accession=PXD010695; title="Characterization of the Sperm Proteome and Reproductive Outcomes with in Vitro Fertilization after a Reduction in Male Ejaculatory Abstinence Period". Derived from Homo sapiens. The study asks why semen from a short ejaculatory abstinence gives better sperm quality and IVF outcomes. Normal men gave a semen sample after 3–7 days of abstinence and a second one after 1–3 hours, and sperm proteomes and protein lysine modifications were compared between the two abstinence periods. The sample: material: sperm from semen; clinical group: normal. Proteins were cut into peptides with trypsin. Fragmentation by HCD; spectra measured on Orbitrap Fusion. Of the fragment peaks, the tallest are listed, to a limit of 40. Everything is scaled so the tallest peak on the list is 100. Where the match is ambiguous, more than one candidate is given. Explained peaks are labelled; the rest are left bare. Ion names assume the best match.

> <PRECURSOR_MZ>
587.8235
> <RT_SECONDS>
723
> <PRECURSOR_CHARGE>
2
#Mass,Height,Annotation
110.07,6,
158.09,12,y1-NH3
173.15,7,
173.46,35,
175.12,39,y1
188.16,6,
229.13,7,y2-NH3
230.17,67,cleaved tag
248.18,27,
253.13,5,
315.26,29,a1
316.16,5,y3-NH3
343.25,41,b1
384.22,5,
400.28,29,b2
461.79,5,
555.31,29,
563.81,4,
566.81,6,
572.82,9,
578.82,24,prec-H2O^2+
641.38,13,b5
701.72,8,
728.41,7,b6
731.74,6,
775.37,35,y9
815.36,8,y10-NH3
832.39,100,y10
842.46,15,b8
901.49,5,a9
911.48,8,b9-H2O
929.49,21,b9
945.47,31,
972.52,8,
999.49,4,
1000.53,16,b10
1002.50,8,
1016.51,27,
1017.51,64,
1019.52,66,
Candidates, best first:
1. (tmt)-LGPGSSGGSAR - 99%
Modified residues: a TMT 6/10/11-plex tag on the N-terminus
Formula: C45[13C]4H84N15[15N]O17
Mass error: +1.7 ppm
Matched intensity: 57%
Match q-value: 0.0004
Organism: Homo sapiens
Observed mass: 1173.632 Da
Residues whose order the peaks leave open: P3-S5